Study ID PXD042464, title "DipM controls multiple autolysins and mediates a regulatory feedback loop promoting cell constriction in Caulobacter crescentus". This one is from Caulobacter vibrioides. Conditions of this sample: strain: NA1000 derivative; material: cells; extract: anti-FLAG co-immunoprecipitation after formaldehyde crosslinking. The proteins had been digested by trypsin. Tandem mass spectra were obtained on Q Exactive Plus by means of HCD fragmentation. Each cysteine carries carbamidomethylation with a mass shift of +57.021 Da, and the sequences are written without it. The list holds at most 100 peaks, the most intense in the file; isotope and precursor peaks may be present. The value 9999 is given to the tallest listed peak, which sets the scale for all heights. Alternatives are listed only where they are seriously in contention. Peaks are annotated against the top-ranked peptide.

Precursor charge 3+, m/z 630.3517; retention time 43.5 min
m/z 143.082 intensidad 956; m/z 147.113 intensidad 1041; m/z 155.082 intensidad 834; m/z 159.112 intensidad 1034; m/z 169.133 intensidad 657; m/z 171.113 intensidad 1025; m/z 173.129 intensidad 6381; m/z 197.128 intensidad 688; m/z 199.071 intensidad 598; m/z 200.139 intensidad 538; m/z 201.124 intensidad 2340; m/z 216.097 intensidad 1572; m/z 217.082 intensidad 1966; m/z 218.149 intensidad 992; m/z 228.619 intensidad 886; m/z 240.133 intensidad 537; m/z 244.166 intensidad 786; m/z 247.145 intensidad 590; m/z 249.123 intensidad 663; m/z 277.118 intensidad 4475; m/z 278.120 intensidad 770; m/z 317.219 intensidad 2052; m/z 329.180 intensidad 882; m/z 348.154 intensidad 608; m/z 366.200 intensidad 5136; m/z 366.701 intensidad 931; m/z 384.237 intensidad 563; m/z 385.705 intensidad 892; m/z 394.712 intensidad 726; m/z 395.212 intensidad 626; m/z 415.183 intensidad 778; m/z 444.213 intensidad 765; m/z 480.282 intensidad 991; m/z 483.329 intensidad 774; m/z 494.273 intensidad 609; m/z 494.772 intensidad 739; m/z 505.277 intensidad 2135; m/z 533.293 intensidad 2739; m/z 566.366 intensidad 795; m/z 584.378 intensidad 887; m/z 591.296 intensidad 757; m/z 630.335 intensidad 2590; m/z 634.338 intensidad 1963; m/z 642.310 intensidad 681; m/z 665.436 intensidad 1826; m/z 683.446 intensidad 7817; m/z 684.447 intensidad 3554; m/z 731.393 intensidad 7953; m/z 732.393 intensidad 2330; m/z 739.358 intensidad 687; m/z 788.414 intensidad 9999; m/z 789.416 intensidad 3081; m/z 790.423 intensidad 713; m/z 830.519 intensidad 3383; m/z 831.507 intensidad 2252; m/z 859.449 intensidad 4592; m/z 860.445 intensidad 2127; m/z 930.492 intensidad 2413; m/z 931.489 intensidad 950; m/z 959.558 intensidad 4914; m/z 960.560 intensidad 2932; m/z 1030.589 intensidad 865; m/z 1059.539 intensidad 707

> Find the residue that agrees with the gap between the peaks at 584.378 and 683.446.
Between the peaks lies a gap of 99.068, matching valine (V), for which the residue mass is 99.068.

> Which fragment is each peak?
147.113 y1 +K; 218.149 y2 +A; 317.219 y3 +V; 159.112 y3++; 533.293 y5 +SE; 634.338 y6 +T; 731.393 y7 +P; 366.200 y7++; 788.414 y8 +G; 394.712 y8++; 859.449 y9 +A; 930.492 y10 +A; 1059.539 y11 +E; 483.329 b4; 584.378 b5 +T; 683.446 b6 +V; 830.519 b7 +F; 959.558 b8 +E; 480.282 b8++; 1030.589 b9 +A; 200.139 y2-H2O; 201.124 y2-NH3; 385.705 y8-H2O++; 240.133 b2-NH3; 566.366 b5-H2O; 665.436 b6-H2O; 143.082 AA internal; 155.082 GP internal; 171.113 VA internal; 199.071 SE-H2O internal; 217.082 SE internal; 247.145 VF internal; 249.123 FE-CO internal; 277.118 FE internal; 348.154 FEA internal; 415.183 PTSE internal; 278.120 FE internal isotope; 366.701 y7++ isotope; 395.212 y8++ isotope; 684.447 b6 isotope; 732.393 y7 isotope; 789.416 y8 isotope; 790.423 y8 2nd isotope; 860.445 y9 isotope; 931.489 y10 isotope; 960.560 b8 isotope

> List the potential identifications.
1. KQLLTVFEAAGPTSEVAK, 99%

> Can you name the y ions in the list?
y1, y2, y3, y5, y6, y7, y8, y9, y10 and y11.

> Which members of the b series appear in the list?
b4, b5, b6, b7, b8 and b9.